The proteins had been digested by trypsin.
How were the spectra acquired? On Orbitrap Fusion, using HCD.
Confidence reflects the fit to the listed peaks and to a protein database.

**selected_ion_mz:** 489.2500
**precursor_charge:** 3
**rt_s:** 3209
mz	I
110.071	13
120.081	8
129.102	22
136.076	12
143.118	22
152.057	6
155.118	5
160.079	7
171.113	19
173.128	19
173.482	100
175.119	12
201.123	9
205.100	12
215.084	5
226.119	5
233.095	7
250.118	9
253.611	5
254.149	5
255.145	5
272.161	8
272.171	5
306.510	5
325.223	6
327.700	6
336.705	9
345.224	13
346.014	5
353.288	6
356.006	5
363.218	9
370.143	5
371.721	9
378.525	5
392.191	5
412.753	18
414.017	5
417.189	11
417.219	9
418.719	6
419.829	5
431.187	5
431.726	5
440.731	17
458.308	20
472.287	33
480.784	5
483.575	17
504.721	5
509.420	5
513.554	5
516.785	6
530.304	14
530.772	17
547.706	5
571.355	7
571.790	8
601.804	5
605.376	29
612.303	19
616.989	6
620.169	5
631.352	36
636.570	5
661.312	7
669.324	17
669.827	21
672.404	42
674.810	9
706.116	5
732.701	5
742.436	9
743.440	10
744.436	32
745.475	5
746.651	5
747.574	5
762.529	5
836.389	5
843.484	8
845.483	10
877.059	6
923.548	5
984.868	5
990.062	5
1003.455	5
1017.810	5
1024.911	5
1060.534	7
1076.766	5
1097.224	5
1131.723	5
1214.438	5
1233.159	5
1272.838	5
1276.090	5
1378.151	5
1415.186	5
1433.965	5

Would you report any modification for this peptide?
Yes - carbamidomethylation on C5.

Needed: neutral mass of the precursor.
Applying (m/z − 1.00728) × 3 yields 1464.728 Da.

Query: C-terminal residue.
Arginine (R).

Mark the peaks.
m/z 175.119: y1
m/z 345.224: y3
m/z 458.308: y4
m/z 605.376: y5
m/z 742.436: y6
m/z 371.721: y6²⁺
m/z 843.484: y7
m/z 1060.534: y9
m/z 530.772: y9²⁺
m/z 612.303: y10²⁺
m/z 669.324: y11²⁺
m/z 431.187: b7²⁺
m/z 504.721: b8²⁺
m/z 226.119: b2-NH3
m/z 483.575: precursor-NH3³⁺
m/z 110.071: imm(H)
m/z 120.081: imm(F)
m/z 136.076: imm(Y)
m/z 669.827: y11²⁺ isotope

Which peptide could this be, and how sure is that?
KNYGC[+57.0215]THFIIGR [almost certain]

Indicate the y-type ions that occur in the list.
y1, y3, y4, y5, y6, y7, y9, y10 and y11.

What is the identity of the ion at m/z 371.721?
The peak at m/z 371.721 is the ion y6²⁺, which here means the last 6 residues (HFIIGR), charge 2+.

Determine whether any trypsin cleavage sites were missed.
1, located after K1.